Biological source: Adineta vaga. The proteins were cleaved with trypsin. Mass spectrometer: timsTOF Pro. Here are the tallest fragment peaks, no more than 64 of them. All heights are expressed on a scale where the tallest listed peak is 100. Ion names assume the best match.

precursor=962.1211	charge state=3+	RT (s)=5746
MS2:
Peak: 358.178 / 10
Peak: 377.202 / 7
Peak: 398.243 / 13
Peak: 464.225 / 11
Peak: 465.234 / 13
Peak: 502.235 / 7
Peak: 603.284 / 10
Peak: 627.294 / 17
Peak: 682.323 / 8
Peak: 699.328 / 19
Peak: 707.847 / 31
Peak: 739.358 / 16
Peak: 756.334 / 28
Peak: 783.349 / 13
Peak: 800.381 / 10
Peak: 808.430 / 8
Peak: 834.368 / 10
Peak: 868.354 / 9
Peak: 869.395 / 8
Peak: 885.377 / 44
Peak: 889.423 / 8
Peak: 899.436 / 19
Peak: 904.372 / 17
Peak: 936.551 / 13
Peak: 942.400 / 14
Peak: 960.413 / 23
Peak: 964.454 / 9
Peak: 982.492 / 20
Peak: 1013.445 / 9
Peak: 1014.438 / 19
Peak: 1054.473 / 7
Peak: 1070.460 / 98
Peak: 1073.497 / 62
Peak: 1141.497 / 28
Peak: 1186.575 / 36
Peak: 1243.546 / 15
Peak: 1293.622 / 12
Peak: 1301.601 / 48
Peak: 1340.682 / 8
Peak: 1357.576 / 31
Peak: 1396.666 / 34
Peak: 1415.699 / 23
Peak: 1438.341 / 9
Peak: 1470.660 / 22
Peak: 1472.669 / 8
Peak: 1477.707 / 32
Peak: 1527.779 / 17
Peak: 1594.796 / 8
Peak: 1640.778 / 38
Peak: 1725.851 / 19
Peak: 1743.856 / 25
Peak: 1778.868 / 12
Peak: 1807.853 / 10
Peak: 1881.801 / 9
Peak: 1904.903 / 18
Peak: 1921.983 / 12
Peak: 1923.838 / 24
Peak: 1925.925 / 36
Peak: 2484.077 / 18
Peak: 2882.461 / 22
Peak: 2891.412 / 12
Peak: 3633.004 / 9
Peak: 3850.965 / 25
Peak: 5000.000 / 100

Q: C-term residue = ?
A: R = arginine.

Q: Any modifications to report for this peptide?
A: Yes, it carries carbamidomethylation on C9.

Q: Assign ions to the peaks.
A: 377.202 is y3 +AMR; 464.225 is y4 +S; 627.294 is y5 +Y; 756.334 is y6 +E; 885.377 is y7 +E; 1013.445 is y8 +Q; 1070.460 is y9 +G; 1141.497 is y10 +A; 1357.576 is y12 +DT; 1470.660 is y13 +L; 398.243 is b4; 699.328 is b7 +DGE; 800.381 is b8 +T; 960.413 is b9 +C(+57.02); 1073.497 is b10 +L; 1186.575 is b11 +L; 1301.601 is b12 +D; 1527.779 is b14 +IL; 1743.856 is b16 +DT; 868.354 is y7-NH3; 783.349 is b8-NH3; 942.400 is b9-H2O; 1396.666 is b13-H2O; 1725.851 is b16-H2O; 502.235 is int(C(+57.02)LLD)

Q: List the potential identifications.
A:
1. QAVVDGETC(+57.02)LLDILDTAGQEEYSAMR (0.99)